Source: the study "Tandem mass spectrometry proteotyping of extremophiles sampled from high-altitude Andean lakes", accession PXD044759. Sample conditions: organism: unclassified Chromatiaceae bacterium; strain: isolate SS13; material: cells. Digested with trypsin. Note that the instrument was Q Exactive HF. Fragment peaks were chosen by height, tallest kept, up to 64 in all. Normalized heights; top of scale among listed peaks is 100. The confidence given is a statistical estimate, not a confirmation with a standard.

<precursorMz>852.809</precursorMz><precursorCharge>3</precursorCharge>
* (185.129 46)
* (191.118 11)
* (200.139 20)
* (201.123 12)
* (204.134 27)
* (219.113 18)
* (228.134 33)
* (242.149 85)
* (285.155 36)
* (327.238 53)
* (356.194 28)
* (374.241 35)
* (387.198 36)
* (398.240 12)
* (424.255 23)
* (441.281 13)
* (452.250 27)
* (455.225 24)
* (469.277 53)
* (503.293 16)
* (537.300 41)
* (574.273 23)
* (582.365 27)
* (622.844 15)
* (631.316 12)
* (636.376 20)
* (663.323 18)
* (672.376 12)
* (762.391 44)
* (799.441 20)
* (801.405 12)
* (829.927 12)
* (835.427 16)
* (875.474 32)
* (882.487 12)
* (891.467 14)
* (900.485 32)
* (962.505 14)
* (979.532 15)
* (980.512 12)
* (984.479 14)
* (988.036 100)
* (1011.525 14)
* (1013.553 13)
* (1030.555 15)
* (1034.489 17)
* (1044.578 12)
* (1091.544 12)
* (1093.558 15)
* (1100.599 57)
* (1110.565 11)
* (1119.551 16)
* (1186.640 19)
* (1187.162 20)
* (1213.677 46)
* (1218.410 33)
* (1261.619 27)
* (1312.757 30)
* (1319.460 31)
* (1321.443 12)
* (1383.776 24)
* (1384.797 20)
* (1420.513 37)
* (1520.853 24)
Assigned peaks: {"204.134": "y2 +GK", "374.241": "y4 +GI", "537.300": "y5 +Y", "636.376": "y6 +V", "799.441": "y7 +Y", "900.485": "y8 +T", "1013.553": "y9 +L", "1100.599": "y10 +S", "1213.677": "y11 +I", "1312.757": "y12 +V", "1383.776": "y13 +A", "1520.853": "y14 +H", "988.036": "y18 2+", "1044.578": "y19 2+ +I", "1186.640": "y22 2+ +GIN", "185.129": "b2 +IA", "242.149": "b3 +G", "469.277": "b5 +IN", "582.365": "b6 +I", "622.844": "b12 2+", "672.376": "b13 2+ +V", "882.487": "y8-H2O", "979.532": "y18-NH3 2+", "452.250": "b5-NH3", "891.467": "b9-NH3", "441.281": "a5", "200.139": "int(IN-CO)", "201.123": "int(IS)", "228.134": "int(IN)", "285.155": "int(GIN)", "356.194": "int(AGIN)", "398.240": "int(GINI)", "455.225": "int(PDNK)", "663.323": "int(PDNKHA)"}
Sequence: IAGINIPDNKHAVISLTYVYGIGK
Confidence: confident, 99%
Next best: none close
Modified residues: none | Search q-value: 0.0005 | Neutral mass: 2555.405 Da | Order not fixed by the main ion series: I1-A2, I4-N5, P7-K10, G21-I22, G23-K24